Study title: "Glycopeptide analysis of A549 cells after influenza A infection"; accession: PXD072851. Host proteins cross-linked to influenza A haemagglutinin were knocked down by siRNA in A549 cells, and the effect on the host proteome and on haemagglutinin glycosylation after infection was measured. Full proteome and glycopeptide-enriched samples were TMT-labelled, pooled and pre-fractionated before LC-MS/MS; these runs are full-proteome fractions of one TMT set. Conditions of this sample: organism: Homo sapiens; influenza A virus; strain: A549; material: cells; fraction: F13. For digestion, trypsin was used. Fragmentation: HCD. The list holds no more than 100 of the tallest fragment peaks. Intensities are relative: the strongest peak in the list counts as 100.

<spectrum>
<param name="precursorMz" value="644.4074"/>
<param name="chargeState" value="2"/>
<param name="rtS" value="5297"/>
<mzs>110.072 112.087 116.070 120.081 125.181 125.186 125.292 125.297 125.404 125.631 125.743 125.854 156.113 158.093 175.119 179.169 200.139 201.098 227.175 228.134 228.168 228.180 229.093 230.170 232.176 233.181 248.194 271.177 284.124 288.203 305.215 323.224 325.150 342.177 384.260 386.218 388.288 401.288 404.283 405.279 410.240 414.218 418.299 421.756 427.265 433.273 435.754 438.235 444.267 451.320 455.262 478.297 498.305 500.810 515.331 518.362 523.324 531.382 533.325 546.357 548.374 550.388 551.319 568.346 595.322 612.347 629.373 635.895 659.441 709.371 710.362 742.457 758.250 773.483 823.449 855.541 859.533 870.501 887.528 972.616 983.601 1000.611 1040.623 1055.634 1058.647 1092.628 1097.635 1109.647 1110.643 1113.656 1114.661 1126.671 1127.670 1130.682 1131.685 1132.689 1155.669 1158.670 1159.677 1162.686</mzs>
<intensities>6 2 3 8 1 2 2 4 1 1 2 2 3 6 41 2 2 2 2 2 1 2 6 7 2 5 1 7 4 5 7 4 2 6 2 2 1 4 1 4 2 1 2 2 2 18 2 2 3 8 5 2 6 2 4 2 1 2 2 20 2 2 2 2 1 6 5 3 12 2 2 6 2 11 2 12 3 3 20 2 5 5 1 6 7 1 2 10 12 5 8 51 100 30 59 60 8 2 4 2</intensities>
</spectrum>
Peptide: (tmtpro)-QLLNNILR
Confidence in the match: 99%
PTMs: a TMTpro tag on the N-terminus | Precursor mass error: +0.6 ppm | Backbone bonds with an ion: 7 of 7 | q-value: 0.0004 | Protein: ATP-binding cassette sub-family C member 2 (ABCC2, Q92887) | Protein's organism: Homo sapiens | Order not fixed by the main ion series: none
Peak labels: [(175.12, "y1"), (288.20, "y2"), (401.29, "y3"), (515.33, "y4"), (629.37, "y5"), (742.46, "y6"), (855.54, "y7"), (433.27, "b1"), (546.36, "b2"), (659.44, "b3"), (773.48, "b4"), (887.53, "b5"), (1000.61, "b6"), (158.09, "y1-17"), (271.18, "y2-17"), (384.26, "y3-17"), (498.31, "y4-17"), (612.35, "y5-17"), (870.50, "b5-17"), (405.28, "a1"), (518.36, "a2"), (859.53, "a5"), (972.62, "a6"), (635.90, "parent-17^2+"), (342.18, "LNN internal"), (455.26, "LLNN internal"), (112.09, "imm R-17"), (305.22, "cleaved tag")]